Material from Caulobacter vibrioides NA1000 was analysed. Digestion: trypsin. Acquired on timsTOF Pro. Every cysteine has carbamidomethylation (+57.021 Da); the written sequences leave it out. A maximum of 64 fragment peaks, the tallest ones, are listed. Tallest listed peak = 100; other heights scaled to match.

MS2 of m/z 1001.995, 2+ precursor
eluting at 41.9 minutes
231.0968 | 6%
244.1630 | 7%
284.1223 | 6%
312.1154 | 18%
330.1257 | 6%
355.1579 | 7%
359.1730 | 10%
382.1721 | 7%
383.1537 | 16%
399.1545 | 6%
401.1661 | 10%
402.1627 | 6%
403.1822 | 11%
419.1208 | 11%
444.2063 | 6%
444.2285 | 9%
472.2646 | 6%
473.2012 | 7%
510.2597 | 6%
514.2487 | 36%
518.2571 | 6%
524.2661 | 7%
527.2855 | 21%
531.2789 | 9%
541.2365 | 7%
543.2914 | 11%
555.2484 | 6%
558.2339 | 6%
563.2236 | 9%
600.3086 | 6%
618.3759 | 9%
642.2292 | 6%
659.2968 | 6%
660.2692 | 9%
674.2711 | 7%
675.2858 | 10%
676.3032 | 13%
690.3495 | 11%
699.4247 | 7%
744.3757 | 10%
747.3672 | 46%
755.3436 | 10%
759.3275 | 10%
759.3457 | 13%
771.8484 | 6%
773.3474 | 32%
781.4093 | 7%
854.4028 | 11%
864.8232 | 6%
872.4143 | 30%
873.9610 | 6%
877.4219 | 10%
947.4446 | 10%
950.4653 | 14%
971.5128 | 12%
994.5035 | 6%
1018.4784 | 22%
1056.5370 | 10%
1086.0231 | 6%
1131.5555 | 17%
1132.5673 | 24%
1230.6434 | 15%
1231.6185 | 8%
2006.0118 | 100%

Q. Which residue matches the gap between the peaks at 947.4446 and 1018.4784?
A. It works out to 71.0338, which fits alanine (A) (residue mass 71.0371).

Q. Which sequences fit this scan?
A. EEAAICVVLAAEGYPDAPK
Confidence in the match: 99%
Alternatives: none

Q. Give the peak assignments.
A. 231.0968 -> a2 | 244.1630 -> y2 | 284.1223 -> internal PDA | 312.1154 -> b3-H2O | 330.1257 -> b3 | 359.1730 -> internal CVV | 383.1537 -> b4-H2O | 401.1661 -> b4 | 444.2285 -> internal AICV | 510.2597 -> y5-NH3 | 514.2487 -> b5 | 527.2855 -> y5 | 674.2711 -> b6 | 690.3495 -> y6 | 747.3672 -> y7 | 755.3436 -> b7-H2O | 773.3474 -> b7 | 854.4028 -> b8-H2O | 872.4143 -> b8 | 947.4446 -> y9 | 1018.4784 -> y10 | 1056.5370 -> b10 | 1131.5555 -> y11 | 1230.6434 -> y12

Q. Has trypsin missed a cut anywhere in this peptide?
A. None present.

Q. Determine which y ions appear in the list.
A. y2, y5, y6, y7, y9, y10, y11 and y12.

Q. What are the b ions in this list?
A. b3, b4, b5, b6, b7, b8 and b10.